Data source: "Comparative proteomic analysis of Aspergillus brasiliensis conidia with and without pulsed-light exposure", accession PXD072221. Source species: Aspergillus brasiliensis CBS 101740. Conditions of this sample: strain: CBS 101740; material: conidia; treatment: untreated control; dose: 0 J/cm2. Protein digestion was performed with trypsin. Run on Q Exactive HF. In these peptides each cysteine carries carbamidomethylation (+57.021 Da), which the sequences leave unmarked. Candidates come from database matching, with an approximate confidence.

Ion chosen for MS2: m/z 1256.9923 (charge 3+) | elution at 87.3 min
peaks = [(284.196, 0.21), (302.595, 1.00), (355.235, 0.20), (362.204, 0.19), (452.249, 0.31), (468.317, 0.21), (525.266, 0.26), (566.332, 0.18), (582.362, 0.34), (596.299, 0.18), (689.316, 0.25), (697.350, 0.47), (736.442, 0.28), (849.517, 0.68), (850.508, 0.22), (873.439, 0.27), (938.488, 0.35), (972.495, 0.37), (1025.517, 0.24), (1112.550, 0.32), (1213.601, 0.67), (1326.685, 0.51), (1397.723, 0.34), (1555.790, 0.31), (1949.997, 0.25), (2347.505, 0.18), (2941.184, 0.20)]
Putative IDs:
- VAIIANPAVPALYEDALVYETGTAITSSGALTAYSGAK, probability 90%
PTMs: none
Molecular formula: C170H270N40O56
Monoisotopic mass: 3767.9509 Da
Error: +1.1 ppm
Bond coverage: 15 of 37
Protein match: Phosphoenolpyruvate carboxykinase (ATP) (ASPBRDRAFT_166695, A0A1L9V113)
Protein positions: 84-121
Neutral mass: 3767.955 Da
What each peak is: y4 at 362.204 | y5 at 525.266 | y6 at 596.299 | y7 at 697.350 | y10 at 938.488 | y11 at 1025.517 | y12 at 1112.550 | y13 at 1213.601 | y14 at 1326.685 | y15 at 1397.723 | y17 at 1555.790 | b3 at 284.196 | b5 at 468.317 | b6 at 582.362 | b9 at 849.517 | internal-PALYED at 689.316